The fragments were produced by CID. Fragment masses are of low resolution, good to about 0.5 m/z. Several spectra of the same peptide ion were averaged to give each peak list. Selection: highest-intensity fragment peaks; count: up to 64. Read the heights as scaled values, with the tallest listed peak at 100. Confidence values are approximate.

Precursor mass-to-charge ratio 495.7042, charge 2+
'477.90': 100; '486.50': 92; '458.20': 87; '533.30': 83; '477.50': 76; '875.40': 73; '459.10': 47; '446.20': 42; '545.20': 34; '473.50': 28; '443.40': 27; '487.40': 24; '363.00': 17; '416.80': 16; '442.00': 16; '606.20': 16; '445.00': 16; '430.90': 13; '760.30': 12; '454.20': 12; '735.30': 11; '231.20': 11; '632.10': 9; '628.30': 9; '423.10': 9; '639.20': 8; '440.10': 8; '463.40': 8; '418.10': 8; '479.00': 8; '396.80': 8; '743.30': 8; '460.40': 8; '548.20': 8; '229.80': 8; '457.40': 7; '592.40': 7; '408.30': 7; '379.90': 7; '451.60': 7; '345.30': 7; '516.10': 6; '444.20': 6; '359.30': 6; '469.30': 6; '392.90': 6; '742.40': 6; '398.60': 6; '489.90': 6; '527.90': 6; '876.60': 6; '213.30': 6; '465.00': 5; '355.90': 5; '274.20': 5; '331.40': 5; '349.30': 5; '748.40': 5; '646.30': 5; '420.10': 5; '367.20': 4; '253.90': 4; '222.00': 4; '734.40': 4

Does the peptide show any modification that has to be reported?
No modifications to list.

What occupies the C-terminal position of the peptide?
Proline (P).

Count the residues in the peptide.
9 residues.

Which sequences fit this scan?
DNEVSTNDP
Reliability: almost certain

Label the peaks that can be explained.
* 231.20 = y_2
* 345.30 = y_3
* 440.10 = b_4-H2O
* 446.20 = y_4
* 458.20 = b_4
* 486.50 = parent-H2O^2+
* 533.30 = y_5
* 545.20 = b_5
* 628.30 = b_6-H2O
* 646.30 = b_6
* 742.40 = b_7-H2O
* 760.30 = b_7
* 875.40 = y_8
* 876.60 = y_8 isotope

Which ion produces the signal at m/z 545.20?
m/z 545.20 is labelled b_5, which refers to the first 5 residues (DNEVS), charge 1+.

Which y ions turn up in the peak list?
y2, y3, y4, y5 and y8.

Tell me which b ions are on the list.
b4, b5, b6 and b7.